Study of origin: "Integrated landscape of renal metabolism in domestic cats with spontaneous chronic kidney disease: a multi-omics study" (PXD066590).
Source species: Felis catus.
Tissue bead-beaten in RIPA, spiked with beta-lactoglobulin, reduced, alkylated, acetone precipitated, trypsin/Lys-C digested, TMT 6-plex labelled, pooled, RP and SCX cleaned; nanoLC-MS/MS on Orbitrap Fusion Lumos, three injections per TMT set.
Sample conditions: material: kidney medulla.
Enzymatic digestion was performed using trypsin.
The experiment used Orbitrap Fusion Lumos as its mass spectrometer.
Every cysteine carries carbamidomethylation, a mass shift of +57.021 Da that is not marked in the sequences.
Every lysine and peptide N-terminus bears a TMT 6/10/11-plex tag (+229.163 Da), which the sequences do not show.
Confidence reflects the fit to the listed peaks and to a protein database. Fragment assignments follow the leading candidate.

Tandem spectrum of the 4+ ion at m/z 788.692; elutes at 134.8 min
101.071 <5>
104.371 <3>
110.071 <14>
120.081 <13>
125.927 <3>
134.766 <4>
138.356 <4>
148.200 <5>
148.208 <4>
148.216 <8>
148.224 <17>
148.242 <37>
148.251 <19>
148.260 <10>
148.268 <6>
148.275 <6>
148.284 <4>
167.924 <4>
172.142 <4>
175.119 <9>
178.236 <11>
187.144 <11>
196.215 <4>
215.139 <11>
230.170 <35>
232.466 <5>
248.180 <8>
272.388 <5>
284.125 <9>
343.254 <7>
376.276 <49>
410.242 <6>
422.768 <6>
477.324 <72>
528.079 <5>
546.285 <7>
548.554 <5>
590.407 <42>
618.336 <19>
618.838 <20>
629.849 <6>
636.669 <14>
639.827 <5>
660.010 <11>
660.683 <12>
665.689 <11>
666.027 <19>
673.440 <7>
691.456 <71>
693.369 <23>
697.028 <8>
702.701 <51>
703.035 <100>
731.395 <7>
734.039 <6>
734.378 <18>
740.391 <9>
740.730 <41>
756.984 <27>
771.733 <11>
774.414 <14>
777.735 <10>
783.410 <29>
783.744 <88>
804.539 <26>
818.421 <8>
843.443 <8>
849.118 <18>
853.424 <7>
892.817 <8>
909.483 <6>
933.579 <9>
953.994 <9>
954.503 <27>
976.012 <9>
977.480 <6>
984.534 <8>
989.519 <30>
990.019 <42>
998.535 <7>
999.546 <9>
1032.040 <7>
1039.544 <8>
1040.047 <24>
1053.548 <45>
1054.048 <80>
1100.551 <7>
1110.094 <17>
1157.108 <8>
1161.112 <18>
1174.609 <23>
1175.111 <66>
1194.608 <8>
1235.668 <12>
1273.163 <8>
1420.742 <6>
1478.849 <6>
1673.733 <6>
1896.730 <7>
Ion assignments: imm. Q 101.071, imm. F 120.081, cleaved tag 230.170, y1+ 376.276, b3++ 422.768, y2+ 477.324, y3+ 590.407, b6++ 618.336, b6++ iso1 618.838, b13+++ 660.010, y4-H2O+ 673.440, y4+ 691.456, b14+++ 702.701, b14+++ iso1 703.035, b15+++ 740.391, b16+++ 783.410, y5+ 804.539, b9++ 818.421, b10-NH3++ 853.424, b11-H2O++ 909.483, y6+ 933.579, b12++ 953.994, b13++ 989.519, b13++ iso1 990.019, b14++ 1053.548, b14++ iso1 1054.048, b15++ 1110.094, b16++ 1174.609, b6+ 1235.668, b18-NH3++ 1273.163
ID: KQEFEDERDSLAAQLEITLTK (0.99)
Modifications: only the fixed ones
Monoisotopic mass: 3150.7381 Da
Bond coverage: 12 of 20
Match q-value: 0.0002
From protein: Rho-associated protein kinase 2 (ROCK2, A0ABI7XUY4)
Residues the ladder does not order: K1-E3, F4-D6, E7-D9, S10-A12